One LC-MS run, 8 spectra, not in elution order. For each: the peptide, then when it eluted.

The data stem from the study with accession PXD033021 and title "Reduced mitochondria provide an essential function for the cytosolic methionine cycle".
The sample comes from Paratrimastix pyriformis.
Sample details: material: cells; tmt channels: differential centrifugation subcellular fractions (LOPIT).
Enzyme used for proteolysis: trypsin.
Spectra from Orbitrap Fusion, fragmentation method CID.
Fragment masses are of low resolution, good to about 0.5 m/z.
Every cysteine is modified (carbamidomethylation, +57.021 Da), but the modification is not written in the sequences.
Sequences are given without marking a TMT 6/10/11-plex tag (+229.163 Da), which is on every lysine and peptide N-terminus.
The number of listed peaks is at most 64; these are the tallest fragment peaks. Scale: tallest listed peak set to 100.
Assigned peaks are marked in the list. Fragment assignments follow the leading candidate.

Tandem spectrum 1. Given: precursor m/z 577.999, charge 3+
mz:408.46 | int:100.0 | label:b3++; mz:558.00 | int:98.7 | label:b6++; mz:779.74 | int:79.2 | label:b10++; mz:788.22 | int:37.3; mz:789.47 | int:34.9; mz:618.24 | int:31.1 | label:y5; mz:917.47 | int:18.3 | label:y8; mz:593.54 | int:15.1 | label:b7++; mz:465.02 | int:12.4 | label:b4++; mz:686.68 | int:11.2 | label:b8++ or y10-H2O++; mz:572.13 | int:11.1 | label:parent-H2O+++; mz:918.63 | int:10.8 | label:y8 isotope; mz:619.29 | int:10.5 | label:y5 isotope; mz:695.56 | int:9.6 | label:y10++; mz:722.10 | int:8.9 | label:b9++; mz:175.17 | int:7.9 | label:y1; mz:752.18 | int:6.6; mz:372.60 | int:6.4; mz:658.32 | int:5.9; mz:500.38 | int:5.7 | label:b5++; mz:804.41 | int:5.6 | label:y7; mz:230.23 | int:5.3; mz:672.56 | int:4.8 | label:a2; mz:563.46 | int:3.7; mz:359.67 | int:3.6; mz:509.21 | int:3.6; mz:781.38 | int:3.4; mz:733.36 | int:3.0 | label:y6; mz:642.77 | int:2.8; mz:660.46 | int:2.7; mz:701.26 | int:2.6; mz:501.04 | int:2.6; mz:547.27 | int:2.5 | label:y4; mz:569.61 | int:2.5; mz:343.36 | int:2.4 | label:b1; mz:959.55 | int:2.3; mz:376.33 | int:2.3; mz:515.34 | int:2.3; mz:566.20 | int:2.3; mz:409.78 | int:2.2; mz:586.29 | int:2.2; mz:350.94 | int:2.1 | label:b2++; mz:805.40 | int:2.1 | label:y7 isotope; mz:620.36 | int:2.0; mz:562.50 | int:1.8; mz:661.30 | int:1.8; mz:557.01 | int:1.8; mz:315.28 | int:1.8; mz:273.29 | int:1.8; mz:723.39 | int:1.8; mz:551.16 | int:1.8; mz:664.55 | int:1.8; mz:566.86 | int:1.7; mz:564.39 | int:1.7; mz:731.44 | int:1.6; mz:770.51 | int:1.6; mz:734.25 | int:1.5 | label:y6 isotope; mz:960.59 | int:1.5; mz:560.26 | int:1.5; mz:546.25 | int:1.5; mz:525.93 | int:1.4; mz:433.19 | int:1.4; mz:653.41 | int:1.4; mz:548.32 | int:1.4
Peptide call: IKDIADAWADR
Probability: 0.99
Eluted at 103.1 min

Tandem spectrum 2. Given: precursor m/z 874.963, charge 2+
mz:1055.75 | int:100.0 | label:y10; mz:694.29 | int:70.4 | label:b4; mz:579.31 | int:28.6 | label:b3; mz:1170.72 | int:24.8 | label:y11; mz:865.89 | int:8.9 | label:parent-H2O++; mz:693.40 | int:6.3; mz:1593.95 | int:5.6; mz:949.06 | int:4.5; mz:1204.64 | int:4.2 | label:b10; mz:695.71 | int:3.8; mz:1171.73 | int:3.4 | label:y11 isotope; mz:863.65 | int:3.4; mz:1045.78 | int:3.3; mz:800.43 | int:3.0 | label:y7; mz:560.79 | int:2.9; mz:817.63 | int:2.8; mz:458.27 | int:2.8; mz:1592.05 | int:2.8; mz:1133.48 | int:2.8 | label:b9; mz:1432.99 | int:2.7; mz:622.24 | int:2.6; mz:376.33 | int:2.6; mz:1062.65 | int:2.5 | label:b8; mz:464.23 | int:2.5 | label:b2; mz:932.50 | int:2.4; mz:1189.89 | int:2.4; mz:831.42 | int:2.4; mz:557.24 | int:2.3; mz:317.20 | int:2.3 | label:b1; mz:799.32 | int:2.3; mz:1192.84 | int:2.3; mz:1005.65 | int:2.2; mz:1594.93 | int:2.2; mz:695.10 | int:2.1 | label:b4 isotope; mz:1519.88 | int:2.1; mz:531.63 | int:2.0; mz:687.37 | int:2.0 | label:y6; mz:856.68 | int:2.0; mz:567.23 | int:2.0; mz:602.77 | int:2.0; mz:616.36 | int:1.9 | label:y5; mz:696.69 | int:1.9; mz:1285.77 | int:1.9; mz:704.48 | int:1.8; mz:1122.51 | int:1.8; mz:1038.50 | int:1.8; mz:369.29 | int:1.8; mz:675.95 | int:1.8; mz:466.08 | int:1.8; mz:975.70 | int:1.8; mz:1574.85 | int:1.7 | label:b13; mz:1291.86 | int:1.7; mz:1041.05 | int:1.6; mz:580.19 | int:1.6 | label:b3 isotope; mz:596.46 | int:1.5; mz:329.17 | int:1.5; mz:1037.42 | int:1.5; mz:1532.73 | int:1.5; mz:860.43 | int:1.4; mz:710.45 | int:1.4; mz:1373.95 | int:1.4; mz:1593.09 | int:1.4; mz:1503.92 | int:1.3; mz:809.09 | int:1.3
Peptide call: SFDDPSALAAWIAR
Probability: 0.99
Eluted at 145.0 min

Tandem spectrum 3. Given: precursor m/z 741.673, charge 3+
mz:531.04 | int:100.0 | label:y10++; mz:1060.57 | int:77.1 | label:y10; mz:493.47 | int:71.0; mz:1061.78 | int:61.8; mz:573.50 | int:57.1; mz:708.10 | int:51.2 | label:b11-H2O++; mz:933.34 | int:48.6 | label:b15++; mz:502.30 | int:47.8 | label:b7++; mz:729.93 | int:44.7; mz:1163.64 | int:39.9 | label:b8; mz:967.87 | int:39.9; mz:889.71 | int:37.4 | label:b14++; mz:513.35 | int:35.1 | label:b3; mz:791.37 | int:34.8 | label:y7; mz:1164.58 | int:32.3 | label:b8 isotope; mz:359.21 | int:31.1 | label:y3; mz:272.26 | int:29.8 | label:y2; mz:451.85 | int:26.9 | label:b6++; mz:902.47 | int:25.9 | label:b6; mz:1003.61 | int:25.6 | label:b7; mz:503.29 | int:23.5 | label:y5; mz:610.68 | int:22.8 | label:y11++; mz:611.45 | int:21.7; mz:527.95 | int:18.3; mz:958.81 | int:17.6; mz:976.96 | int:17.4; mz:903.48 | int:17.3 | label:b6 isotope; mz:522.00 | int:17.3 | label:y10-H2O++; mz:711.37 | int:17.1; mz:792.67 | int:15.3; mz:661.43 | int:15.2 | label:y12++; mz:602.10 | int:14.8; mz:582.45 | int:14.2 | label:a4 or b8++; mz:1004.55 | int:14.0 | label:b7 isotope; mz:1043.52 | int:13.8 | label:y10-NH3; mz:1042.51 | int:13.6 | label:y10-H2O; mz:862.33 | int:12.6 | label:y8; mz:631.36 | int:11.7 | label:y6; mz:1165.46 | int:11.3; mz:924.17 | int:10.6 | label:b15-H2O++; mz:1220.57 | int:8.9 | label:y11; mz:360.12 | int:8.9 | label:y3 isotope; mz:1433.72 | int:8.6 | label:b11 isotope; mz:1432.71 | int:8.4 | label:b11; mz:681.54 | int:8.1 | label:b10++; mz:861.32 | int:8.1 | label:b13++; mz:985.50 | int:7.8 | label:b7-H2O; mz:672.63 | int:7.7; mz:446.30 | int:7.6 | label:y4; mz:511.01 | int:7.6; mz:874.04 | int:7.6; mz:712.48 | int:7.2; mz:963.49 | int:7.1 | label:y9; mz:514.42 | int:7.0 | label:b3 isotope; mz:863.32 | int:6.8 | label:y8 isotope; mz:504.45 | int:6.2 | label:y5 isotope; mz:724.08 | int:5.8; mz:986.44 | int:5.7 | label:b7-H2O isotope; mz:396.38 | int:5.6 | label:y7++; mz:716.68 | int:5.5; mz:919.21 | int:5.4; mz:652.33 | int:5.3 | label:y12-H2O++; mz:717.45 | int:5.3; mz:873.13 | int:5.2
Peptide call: GPEPEYTCPTACQGSSPR
Probability: 0.99
Eluted at 63.9 min

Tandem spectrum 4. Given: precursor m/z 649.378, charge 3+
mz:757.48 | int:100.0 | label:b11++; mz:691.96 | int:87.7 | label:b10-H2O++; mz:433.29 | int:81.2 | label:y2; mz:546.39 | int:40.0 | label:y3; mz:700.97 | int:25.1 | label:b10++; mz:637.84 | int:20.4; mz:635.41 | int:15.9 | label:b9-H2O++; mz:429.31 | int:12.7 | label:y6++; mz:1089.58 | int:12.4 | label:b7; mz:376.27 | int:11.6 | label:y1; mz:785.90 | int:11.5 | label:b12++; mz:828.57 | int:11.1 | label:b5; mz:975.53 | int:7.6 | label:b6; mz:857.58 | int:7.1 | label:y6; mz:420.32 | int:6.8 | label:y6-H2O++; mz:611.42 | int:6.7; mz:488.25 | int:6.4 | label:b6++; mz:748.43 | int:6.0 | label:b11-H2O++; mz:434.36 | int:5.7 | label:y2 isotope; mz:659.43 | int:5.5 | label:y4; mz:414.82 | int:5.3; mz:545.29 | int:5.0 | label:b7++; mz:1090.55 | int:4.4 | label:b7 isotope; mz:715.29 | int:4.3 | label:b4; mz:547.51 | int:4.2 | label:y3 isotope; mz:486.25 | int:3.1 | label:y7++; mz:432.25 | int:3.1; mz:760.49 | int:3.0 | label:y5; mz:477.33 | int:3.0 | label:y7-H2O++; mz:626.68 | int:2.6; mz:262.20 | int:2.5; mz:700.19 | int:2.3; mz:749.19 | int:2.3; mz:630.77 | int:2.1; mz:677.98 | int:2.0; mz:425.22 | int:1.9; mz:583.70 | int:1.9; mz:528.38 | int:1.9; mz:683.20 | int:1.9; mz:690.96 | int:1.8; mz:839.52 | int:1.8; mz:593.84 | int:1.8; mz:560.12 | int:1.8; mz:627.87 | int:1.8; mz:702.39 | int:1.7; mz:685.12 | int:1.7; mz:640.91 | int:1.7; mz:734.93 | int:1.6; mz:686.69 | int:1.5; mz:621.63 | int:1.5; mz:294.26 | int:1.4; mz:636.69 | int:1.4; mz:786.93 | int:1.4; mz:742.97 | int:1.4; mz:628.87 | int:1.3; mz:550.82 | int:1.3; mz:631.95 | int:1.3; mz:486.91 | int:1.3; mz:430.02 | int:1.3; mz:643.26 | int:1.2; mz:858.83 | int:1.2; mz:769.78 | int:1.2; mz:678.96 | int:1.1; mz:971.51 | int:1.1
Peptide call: CPEVLFNPTLIGK
Probability: 0.99
Eluted at 135.1 min

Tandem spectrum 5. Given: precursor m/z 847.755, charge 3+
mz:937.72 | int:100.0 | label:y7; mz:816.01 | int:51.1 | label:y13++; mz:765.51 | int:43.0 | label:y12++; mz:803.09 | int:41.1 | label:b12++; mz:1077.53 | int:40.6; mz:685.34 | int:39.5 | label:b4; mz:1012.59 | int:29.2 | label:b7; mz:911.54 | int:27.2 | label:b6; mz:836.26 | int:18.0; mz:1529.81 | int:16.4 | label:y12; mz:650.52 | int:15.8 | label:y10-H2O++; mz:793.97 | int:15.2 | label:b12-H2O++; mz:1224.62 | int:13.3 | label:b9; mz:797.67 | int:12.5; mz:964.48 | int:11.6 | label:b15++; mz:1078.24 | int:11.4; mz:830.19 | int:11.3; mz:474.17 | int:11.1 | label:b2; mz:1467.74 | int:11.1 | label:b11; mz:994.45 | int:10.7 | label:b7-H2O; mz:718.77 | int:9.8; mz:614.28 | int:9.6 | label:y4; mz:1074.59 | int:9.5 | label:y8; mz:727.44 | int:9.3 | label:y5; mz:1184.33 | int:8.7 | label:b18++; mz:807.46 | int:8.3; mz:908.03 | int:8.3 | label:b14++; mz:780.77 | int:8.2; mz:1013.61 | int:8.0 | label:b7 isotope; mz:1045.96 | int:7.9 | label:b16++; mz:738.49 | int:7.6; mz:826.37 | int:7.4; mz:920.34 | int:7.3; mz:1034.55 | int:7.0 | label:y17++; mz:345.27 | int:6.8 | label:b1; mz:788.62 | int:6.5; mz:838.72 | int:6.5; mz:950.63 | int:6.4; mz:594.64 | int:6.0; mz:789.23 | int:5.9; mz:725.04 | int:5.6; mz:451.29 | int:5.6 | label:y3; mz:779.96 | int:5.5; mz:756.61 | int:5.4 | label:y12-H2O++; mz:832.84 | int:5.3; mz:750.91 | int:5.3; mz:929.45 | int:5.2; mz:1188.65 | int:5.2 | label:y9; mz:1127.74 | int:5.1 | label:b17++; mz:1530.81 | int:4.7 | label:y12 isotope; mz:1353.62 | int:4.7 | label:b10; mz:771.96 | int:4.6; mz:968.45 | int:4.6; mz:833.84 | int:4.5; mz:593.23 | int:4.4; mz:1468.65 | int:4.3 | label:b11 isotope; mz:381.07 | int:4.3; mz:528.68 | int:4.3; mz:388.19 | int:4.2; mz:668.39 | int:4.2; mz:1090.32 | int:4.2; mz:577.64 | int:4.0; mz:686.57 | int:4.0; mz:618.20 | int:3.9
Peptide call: DEPNPETPDENHPLLYYLR
Probability: 0.99
Eluted at 106.5 min

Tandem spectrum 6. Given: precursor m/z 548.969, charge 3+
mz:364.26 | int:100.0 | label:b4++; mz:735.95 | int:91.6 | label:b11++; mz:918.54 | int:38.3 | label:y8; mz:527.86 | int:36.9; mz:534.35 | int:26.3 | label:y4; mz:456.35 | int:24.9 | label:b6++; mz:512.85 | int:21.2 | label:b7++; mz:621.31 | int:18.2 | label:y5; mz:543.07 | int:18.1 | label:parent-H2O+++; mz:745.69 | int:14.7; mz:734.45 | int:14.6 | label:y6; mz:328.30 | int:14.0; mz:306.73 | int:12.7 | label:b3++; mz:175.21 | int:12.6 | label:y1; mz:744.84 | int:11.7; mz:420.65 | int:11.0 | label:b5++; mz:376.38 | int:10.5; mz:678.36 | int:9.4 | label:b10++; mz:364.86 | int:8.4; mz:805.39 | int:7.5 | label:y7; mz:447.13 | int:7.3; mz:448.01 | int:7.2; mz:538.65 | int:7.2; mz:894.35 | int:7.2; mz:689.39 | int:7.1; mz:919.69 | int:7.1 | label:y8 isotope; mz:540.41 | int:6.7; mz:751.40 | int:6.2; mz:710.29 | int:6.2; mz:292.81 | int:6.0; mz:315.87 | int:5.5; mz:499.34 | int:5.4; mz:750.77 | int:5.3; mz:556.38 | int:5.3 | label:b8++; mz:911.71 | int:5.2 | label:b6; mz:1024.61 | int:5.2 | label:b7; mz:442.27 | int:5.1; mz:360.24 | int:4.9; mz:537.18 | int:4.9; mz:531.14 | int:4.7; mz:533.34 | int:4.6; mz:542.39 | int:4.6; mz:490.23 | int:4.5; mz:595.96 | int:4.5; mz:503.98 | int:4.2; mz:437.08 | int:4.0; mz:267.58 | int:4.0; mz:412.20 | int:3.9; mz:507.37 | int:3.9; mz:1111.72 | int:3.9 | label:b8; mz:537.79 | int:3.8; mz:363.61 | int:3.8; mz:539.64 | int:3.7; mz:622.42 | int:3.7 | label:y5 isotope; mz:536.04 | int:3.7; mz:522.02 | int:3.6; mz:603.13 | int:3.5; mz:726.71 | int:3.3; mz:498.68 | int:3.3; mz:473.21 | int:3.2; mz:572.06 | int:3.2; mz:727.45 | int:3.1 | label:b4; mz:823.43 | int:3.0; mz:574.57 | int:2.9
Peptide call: RPEDLALSPFDR
Probability: 0.99
Eluted at 91.8 min

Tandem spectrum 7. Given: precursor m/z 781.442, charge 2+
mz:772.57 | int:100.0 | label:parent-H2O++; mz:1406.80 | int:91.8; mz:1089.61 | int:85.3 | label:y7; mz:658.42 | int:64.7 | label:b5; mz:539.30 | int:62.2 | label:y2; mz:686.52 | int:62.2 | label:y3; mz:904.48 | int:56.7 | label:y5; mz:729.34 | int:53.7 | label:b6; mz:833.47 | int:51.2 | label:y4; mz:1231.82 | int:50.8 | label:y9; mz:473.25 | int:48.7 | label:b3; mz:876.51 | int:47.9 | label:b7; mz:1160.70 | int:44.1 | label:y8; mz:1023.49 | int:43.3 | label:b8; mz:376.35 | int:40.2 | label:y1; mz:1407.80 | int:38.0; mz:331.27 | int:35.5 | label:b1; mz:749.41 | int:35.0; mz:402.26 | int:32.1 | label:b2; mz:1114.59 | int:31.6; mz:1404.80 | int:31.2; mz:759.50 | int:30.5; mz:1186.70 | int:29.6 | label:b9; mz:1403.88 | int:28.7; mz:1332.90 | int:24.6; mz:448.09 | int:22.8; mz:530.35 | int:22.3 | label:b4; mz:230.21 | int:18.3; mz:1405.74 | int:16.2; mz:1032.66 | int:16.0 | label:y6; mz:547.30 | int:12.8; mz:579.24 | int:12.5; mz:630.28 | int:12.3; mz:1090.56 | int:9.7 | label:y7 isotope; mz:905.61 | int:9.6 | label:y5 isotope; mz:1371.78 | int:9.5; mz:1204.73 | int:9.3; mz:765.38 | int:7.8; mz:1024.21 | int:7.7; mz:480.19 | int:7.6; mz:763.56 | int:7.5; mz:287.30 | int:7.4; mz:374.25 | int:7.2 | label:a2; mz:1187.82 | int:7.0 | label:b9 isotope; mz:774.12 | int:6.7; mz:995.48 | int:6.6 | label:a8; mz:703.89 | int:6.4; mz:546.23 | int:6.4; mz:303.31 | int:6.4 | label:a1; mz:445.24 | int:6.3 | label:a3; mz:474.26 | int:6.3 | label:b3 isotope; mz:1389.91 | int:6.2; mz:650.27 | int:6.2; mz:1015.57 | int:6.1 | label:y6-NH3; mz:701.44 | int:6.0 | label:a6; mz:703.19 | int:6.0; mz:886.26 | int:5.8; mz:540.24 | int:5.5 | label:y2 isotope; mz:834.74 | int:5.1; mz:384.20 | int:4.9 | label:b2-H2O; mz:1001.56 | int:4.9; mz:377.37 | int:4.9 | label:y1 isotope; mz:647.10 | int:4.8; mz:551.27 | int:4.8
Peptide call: TAAGQAFFYK
Probability: 0.99
Eluted at 96.3 min

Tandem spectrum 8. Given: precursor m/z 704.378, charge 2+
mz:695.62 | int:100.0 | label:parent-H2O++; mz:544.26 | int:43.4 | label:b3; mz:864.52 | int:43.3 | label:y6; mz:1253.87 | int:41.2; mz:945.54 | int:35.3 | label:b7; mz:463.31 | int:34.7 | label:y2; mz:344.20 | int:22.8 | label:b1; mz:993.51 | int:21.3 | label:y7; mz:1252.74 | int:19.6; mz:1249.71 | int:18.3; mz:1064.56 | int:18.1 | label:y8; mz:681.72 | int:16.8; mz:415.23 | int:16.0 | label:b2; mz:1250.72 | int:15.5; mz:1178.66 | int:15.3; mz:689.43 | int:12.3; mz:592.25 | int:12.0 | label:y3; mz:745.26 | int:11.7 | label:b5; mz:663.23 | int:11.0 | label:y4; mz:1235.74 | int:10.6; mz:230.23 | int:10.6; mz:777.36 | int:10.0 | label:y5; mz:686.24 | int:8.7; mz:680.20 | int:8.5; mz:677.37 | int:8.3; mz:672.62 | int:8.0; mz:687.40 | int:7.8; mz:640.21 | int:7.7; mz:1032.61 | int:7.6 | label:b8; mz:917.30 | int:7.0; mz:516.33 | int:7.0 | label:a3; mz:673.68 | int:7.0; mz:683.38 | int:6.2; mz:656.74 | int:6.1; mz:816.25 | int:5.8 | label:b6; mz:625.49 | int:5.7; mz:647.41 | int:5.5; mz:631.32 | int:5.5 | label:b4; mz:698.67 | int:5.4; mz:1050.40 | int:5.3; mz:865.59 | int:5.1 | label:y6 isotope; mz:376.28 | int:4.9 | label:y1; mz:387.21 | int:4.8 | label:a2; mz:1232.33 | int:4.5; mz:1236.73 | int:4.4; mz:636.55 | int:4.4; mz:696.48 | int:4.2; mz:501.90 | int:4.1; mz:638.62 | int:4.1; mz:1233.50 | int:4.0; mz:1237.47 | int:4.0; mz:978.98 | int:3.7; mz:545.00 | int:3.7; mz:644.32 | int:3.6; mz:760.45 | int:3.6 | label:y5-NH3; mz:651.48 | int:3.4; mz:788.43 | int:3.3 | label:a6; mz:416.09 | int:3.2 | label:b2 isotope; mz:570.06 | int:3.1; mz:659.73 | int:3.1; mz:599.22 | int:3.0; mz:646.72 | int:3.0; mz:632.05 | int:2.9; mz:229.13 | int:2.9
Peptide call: NAESNAESK
Probability: 0.99
Eluted at 37.1 min